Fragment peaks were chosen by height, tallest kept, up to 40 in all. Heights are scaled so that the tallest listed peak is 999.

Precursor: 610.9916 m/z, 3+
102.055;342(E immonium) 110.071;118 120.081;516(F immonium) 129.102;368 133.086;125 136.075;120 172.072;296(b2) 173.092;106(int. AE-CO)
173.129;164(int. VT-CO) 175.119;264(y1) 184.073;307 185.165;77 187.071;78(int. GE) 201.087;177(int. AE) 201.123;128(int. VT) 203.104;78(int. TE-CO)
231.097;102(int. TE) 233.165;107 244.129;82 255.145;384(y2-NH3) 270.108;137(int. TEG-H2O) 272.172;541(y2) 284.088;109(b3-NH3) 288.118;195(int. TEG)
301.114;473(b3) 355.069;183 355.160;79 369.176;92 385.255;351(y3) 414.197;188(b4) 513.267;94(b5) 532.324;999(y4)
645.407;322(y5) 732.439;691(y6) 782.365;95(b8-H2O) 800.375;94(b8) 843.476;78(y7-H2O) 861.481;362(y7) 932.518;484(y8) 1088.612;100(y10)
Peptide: NGELVTEGVAESLFLPR
Estimated confidence: near certain, 99%
Close rivals: none close
Elemental formula: C81H131N21O27
Matched intensity: 83%
Cleavages seen: 14 of 16
Neutral mass: 1829.953 Da

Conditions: Organism(s): Homo sapiens. Sample conditions: strain: EBV-transformed B-lymphoblastoid cell line; material: cells; medium: RPMI with 10% fetal calf serum; extract: HLA-DQ bound peptides, anti-DQ affinity purification and acid elution; method: nano-LC C18, Q Exactive data-dependent acquisition, positive mode. Fragmentation method: HCD.